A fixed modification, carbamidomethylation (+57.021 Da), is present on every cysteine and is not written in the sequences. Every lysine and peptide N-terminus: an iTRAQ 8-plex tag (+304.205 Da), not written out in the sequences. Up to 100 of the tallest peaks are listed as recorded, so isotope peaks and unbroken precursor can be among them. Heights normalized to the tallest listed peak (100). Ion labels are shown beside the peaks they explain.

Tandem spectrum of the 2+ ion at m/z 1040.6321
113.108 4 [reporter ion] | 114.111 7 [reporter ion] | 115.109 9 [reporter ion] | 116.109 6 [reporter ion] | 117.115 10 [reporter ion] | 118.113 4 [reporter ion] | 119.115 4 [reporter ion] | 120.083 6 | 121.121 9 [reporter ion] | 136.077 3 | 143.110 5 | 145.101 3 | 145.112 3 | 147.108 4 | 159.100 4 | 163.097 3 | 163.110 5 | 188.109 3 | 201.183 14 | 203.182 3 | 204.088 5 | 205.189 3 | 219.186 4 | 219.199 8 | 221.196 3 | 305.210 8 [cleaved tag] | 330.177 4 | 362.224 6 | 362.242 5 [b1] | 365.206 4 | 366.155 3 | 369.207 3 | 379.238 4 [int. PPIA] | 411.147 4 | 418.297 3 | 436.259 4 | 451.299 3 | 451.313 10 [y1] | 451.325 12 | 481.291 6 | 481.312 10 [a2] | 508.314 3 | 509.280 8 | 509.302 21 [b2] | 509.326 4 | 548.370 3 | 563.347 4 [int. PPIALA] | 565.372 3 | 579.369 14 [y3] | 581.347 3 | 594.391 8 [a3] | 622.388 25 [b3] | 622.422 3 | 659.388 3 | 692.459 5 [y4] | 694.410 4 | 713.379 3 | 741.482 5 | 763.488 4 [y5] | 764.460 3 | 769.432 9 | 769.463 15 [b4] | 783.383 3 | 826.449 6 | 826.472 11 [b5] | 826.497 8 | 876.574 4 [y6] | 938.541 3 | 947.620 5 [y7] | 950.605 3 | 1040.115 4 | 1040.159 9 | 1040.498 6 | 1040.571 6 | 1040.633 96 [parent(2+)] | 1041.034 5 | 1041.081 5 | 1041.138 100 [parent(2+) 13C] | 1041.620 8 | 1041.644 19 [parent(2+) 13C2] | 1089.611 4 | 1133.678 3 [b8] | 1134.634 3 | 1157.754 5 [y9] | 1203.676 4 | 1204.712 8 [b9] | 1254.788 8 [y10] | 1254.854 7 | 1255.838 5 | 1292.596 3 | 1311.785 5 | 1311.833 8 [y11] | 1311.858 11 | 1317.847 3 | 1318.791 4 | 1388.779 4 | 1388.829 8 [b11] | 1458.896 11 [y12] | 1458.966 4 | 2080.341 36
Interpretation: GFIFGPPIALAIGAK, secure, 99%
Precursor mass error: -10.1 ppm; Share of listed intensity explained: 57%; Cleavages seen: 12 of 14; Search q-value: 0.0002; Measured neutral mass: 2079.250 Da

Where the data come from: Sample species: Arachis hypogaea. Recorded for this sample: run type: fraction series; material: shell; extract: high-pH reversed-phase peptide fraction; itraq channels: mixed treatment conditions. Proteins were subjected to digestion with trypsin. The mass spectrometer was TripleTOF 5600.